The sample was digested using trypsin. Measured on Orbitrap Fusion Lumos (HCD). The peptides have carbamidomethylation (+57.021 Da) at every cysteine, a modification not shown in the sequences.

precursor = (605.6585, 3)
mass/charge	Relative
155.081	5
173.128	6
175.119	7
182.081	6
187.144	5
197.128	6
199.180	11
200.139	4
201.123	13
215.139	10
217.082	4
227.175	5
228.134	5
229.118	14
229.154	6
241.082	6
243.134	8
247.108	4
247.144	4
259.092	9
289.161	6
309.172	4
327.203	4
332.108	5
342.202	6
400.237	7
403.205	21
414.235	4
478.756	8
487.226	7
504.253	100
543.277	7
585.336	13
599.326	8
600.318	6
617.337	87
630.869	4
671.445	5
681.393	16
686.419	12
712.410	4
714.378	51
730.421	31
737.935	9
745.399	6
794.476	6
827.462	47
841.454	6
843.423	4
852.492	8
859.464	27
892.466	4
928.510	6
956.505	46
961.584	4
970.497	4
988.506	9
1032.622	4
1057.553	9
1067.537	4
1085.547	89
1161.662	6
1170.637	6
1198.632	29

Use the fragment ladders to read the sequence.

The neutral mass of the precursor (m/z 605.6585, 3+) is 1813.954 Da.

Reading from the C-terminal end, the y series starts at water plus a proton (19.018):
y1 175.119: +156.101 = R
y2 289.161: +114.042 = N
y3 403.205: +114.044 = N
y4 504.253: +101.048 = T
y5 617.337: +113.084 = L/I
y6 730.421: +113.084 = L/I
y7 859.464: +129.043 = E
y8 988.506: +129.042 = E
Last y -> MH+ (whole peptide): 826.45 = a gap, left open

From a start of one proton (1.007), the b ions read from the N-terminal end:
b2 201.123: +200.116 = a gap consistent with L/I + S, or T + V
b 585.336: +384.213 = a gap, left open
b 714.378: +129.042 = E
b 827.462: +113.084 = L/I
b 956.505: +129.043 = E
b 1085.547: +129.042 = E
b 1198.632: +113.085 = L/I

Reading, N- to C-terminus: <200.116><384.213>ELEELLTNNR (unresolved stretches are given as masses). Read L as L or I.

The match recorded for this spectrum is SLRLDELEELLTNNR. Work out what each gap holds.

SL accounts for the 200.116 gap (calc. 200.116).
RLD accounts for the 384.213 gap (calc. 384.212).
Calculated mass 1813.953 Da; observed 1813.954 Da.

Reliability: confident
Explained peaks: 175.119 y_1 | 289.161 y_2 | 403.205 y_3 | 504.253 y_4 | 617.337 y_5 | 309.172 y_5^2+ | 730.421 y_6 | 859.464 y_7 | 988.506 y_8 | 201.123 b_2 | 585.336 b_5 | 714.378 b_6 | 827.462 b_7 | 414.235 b_7^2+ | 956.505 b_8 | 478.756 b_8^2+ | 1085.547 b_9 | 543.277 b_9^2+ | 1198.632 b_10 | 487.226 y_4-NH3 | 599.326 y_5-H2O | 712.410 y_6-H2O | 841.454 y_7-H2O | 970.497 y_8-H2O | 1067.537 b_9-H2O | 173.128 a_2 | 928.510 a_8 | 1057.553 a_9 | 1170.637 a_10 | 187.144 internal LT-CO | 197.128 internal LT-H2O | 199.180 internal LL-CO | 215.139 internal LT | 227.175 internal LL | 229.118 internal LD | 241.082 internal EE-H2O | 243.134 internal EL | 259.092 internal EE